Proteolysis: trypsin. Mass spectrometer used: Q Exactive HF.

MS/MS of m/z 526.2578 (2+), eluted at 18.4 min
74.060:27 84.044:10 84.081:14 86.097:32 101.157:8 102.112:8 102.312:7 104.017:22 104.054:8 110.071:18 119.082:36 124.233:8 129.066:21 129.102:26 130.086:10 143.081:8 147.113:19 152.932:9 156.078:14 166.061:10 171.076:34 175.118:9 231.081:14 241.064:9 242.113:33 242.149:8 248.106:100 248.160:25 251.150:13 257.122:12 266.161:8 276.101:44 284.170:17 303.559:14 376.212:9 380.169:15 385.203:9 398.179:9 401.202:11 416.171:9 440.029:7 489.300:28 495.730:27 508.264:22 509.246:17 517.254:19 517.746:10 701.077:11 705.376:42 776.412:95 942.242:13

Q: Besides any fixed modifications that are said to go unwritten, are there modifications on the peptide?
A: Yes. Present: propionamide on C2.

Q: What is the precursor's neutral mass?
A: Mass (neutral) 1050.501 Da, computed as (m/z − 1.00728) × 2.

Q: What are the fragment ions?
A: y1 +K 147.11 | y2 +T 248.16 | y4 +LQ 489.30 | y6 +TD 705.38 | y7 +A 776.41 | b2 +TC[Propionamide] 276.10 | y1-H2O 129.10 | y1-NH3 130.09 | a1 74.06 | a2 248.11 | prec-H2O^2 517.25 | prec-NH3^2 517.75 | int. LQ 242.15 | int. ATDL 401.20 | Imm-Q-NH3 84.04 | Imm-K-NH3 84.08 | Imm-L/I 86.10

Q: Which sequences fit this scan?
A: TC[Propionamide]ATDLQTK
Match probability: 0.99

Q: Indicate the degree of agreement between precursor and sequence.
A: The theoretical m/z is 526.2581, which gives an error of -0.5 ppm.

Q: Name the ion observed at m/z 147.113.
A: At m/z 147.113 the ion is y1, which denotes the last residue (K), charge 1+.

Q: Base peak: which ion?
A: mz=248.106; ion=a2; description=the first 2 residues (TC), charge 1+, minus CO